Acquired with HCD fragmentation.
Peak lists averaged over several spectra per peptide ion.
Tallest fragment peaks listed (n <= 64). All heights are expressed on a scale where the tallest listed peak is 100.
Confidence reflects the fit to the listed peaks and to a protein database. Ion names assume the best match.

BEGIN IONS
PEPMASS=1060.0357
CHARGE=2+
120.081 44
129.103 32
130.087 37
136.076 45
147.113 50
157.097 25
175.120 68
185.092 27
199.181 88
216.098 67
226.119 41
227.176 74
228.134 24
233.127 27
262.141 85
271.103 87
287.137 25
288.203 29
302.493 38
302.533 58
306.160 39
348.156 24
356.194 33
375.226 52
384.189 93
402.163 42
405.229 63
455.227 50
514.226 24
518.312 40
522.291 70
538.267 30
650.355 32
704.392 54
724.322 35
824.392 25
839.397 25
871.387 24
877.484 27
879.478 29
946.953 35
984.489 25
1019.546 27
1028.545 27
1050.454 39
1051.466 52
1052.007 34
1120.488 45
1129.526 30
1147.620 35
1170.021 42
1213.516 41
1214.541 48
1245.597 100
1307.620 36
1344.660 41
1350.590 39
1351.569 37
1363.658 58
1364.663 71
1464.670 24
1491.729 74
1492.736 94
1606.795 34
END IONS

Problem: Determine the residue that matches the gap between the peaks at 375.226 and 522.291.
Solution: The spacing of 147.065 matches phenylalanine (F), whose residue mass is 147.068.

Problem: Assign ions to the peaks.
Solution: Imm-F = 120.081, y1-H2O+ = 129.103, y1-NH3+ = 130.087, y1+ = 147.113, a2+ = 199.181, b2+ = 227.176, y2+ = 262.141, internal SQA = 287.137, y3+ = 375.226, internal SQAD = 402.163, y4+ = 522.291, y5+ = 650.355, y14++ = 839.397, y16++ = 946.953, y8+ = 1028.545, y10+ = 1245.597, y11+ = 1344.660, y12+ = 1491.729, y12+ 13C = 1492.736, y13+ = 1606.795

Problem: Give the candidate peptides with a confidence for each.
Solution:
1. LISQADFVGC(cam)HQLQFIDK 0.99

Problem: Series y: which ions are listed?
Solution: y1, y2, y3, y4, y5, y8, y10, y11, y12, y13, y14 and y16.

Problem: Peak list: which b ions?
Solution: b2.

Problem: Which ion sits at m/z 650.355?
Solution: That peak, m/z 650.355, is y5+: the last 5 residues (QFIDK), charge 1+.